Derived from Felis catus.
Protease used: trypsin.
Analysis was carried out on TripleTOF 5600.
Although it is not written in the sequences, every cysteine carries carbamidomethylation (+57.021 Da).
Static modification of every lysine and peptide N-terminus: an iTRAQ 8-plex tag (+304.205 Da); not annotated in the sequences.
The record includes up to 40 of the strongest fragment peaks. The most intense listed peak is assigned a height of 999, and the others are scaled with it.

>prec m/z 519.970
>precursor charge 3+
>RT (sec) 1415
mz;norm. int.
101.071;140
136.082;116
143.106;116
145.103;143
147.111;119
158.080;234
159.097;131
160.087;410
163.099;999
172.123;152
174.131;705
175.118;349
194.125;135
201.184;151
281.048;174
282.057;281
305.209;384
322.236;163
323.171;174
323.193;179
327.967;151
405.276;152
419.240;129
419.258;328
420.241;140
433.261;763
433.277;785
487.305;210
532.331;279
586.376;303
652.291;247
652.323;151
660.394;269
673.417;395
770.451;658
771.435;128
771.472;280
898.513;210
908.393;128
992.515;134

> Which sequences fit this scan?
QVQQPSVAQLR
P(correct): 99%

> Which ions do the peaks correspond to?
101.07 → Imm-Q
175.12 → y1+
405.28 → a1+
433.28 → b1+
487.31 → y4+
532.33 → b2+
586.38 → y5+
660.39 → b3+
770.45 → y7+
771.44 → b4-NH3+
898.51 → y8+

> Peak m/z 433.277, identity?
m/z 433.277 corresponds to b1+, i.e. the first residue (Q), charge 1+.

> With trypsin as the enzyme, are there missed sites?
No missed sites.